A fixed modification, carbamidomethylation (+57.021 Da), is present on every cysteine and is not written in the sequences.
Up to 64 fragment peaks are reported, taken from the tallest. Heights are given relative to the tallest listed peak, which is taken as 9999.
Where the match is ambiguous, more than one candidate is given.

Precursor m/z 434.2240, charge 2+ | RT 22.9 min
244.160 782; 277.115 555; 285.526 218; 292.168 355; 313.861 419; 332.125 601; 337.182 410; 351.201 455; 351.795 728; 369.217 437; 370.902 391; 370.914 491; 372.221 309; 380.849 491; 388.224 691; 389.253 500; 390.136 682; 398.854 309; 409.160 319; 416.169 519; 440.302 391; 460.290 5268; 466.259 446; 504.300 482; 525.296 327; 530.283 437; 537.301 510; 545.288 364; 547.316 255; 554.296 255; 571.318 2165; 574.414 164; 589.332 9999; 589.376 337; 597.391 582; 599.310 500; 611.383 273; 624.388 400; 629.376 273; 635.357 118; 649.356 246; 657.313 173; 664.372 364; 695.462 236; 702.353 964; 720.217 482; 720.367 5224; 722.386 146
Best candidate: FMEATIR
Chance of being right: 99%
PTMs: none; Formula: C38H62N10O11S; Monoisotopic mass: 866.4320 Da; Intensity explained: 61%; Backbone bonds with an ion: 4 of 6; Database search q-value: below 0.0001; Species: Brucella abortus; Measured neutral mass: 866.433 Da; Order taken from the database: T5-R7
Fragment ions: [(589.33, "y5"), (460.29, "y4"), (720.37, "y6"), (571.32, "y5-H2O"), (702.35, "y6-H2O"), (332.13, "internal-MEA"), (389.25, "y3"), (372.22, "y3-NH3")]

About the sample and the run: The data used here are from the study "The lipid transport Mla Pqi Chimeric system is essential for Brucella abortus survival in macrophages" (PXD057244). The sample analysed here came from Brucella abortus. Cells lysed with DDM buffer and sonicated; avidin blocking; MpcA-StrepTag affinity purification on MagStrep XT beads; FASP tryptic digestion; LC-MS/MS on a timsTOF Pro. The sample: material: cell lysate; extract: Strep-tag affinity pull-down of MpcA (MagStrep XT beads). Enzymatic digestion was performed using trypsin. Acquisition instrument: timsTOF Pro.